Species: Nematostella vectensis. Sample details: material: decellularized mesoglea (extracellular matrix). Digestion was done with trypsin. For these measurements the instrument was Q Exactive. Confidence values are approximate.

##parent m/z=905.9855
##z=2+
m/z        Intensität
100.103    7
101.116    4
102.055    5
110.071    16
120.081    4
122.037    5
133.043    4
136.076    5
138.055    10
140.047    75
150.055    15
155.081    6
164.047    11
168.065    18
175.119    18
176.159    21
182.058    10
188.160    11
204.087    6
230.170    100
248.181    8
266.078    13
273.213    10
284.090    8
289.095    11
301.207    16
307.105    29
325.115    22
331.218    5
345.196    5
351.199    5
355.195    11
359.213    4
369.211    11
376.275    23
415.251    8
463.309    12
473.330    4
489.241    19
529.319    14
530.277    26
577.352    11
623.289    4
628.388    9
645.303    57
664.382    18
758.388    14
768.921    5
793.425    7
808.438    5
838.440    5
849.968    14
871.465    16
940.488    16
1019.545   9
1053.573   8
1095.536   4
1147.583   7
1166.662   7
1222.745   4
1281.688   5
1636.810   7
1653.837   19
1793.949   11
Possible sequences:
- [TMT6plex]-ANDDLLFESNSK[TMT6plex] | 99%
Modifications: a TMT 6/10/11-plex tag on the N-terminus and a TMT 6/10/11-plex tag on K12; Chemical formula: C73[13C]8H129N17[15N]2O27; Calculated mass: 1809.9514 Da; Bond coverage: 11 of 11; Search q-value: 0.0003; From protein: Mitotic spindle assembly checkpoint protein MAD1 (NEMVEDRAFT_v1g237019, A7S876); Species: Nematostella vectensis; Order not shown by the fragments: none
Ions assigned: y1 +K[TMT6plex] 376.275, y2 +S 463.309, y3 +N 577.352, y4 +S 664.382, y5 +E 793.425, y6 +F 940.488, y7 +L 1053.573, y8 +L 1166.662, y9 +D 1281.688, b1 +[TMT6plex]-A 301.207, b2 +N 415.251, b3 +D 530.277, b4 +D 645.303, b5 +L 758.388, b6 +L 871.465, b8 +FE 1147.583, a1 273.213, imm. E 102.055, imm. F 120.081, tag ion 230.170